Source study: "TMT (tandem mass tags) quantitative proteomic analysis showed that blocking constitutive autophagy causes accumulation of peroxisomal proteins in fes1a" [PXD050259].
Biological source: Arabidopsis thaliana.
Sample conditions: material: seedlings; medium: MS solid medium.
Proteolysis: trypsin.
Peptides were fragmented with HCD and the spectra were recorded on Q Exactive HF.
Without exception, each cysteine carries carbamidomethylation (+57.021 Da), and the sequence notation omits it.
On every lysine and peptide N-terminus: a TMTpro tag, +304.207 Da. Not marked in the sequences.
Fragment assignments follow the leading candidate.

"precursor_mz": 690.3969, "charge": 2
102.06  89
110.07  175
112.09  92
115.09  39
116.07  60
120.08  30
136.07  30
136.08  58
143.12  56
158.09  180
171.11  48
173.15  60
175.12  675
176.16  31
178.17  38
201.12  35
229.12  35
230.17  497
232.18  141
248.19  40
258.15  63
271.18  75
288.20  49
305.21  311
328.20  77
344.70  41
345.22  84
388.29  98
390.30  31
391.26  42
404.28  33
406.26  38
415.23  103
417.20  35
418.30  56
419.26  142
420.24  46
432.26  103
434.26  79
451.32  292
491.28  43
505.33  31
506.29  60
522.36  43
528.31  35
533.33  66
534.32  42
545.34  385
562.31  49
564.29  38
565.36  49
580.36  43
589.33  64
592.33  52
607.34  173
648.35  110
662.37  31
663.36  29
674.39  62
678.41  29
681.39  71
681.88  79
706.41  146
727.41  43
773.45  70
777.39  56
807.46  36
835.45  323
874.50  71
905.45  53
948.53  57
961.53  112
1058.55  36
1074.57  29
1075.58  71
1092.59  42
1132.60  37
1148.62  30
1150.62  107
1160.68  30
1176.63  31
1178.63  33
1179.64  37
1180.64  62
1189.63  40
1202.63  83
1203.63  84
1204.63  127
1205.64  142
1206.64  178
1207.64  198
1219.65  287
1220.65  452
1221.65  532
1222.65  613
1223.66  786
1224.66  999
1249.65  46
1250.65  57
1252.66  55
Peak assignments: y1 at 175.12; y2 at 288.20; y3 at 345.22; y4 at 432.26; y5 at 545.34; y6 at 674.39; y7 at 773.45; y8 at 874.50; y9 at 961.53; b1 at 419.26; b2 at 506.29; b3 at 607.34; b4 at 706.41; b5 at 835.45; b6 at 948.53; b8 at 1092.59; y1-NH3 at 158.09; y2-NH3 at 271.18; y3-NH3 at 328.20; y4-NH3 at 415.23; y5-NH3 at 528.31; b3-H2O at 589.33; b8-H2O at 1074.57; a1 at 391.26; a4 at 678.41; a5 at 807.46; p-H2O²⁺ at 681.39; p-NH3²⁺ at 681.88; internal-ISG at 258.15; internal-STVE at 417.20; imm. E at 102.06; imm. R-NH3 at 112.09; tag ion at 305.21
Sequence: NSTVEISGLR 0.99
Modifications: only the fixed ones; Molecular formula: C52[13C]7H103N15[15N]2O20; Bonds covered: 9 of 9; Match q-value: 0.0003; Observed mass: 1378.779 Da